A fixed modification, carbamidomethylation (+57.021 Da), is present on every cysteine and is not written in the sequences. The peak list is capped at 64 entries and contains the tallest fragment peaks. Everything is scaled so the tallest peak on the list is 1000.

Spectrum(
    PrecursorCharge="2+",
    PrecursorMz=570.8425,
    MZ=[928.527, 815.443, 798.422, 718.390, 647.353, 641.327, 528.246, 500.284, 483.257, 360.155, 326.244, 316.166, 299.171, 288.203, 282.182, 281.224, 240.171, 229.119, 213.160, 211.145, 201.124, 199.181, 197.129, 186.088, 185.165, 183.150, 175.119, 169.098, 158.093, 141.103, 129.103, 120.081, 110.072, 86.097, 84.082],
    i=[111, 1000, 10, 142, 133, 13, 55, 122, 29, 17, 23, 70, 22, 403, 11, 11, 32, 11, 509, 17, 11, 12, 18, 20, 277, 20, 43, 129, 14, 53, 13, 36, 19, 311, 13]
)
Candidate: VLLPAFPDIR
Match probability: 99%
Mods: none
Chemical formula: C55H89N13O13
Calculated monoisotopic mass: 1139.6703 Da
Matched intensity: 96%
Backbone bonds with an ion: 7 of 9
Order not fixed by the main ion series: V1-L2, P7-D8
What each peak is: y1 +R = 175.119; y2 +I = 288.203; y4 +PD = 500.284; y5 +F = 647.353; y6 +A = 718.390; y7 +P = 815.443; y8 +L = 928.527; b2 +VL = 213.160; b3 +L = 326.244; y1-17 = 158.093; y4-17 = 483.257; y7-17 = 798.422; a2 = 185.165; internal PA-28 = 141.103; internal PA = 169.098; internal LP-28 = 183.150; internal DI-28 = 201.124; internal LP = 211.145; internal DI = 229.119; internal LPA = 282.182; internal PAF = 316.166; internal FPD = 360.155; internal PAFPD = 528.246; internal PAFPDI = 641.327; L/I immonium = 86.097; F immonium = 120.081

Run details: Sample organism: Enterobacter cloacae. Protease used: trypsin. The peptides were measured on Q Exactive Plus. Where isotope peaks gave a fragment's charge, it was converted to its singly charged m/z.